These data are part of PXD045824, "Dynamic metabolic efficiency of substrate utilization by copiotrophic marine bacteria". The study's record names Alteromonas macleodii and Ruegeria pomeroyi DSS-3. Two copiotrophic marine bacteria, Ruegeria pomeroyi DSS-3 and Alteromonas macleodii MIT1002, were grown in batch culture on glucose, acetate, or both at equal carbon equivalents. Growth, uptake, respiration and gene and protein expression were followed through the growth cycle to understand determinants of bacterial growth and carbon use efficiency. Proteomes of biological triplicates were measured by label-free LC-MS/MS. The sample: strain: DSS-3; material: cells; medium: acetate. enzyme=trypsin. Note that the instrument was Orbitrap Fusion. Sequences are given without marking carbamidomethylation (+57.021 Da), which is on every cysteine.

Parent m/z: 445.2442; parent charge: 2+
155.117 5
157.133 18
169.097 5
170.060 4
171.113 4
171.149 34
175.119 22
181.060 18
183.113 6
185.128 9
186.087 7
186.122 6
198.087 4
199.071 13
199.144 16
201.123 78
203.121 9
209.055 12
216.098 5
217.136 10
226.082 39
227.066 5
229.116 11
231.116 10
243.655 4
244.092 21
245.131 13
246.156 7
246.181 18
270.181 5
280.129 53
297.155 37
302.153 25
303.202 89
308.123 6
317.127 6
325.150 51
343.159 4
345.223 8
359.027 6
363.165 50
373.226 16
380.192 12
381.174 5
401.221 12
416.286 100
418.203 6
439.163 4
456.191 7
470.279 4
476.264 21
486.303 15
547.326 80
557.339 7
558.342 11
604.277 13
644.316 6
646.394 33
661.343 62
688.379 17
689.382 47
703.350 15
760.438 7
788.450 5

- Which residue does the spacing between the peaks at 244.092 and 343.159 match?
  For a gap of 99.067, the match is valine (V), with residue mass 99.068.

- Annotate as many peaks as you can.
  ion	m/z
a2	216.10
b2-H2O	226.08
b2-NH3	227.07
b2	244.09
y2	246.18
internal LGV	270.18
internal MLG	302.15
y3	303.20
b3-H2O	325.15
b3	343.16
y4	416.29
b4-H2O	456.19
y5	547.33
y6	646.39
y7	760.44

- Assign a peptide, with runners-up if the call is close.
  ENVMLGVK
Confidence: near certain
Likely interfering peptide: VVMAPLTR (2+, m/z 443.76): y1 175.12, b2 199.14, b4 401.22, y4 486.30, y5 557.34, y6 688.38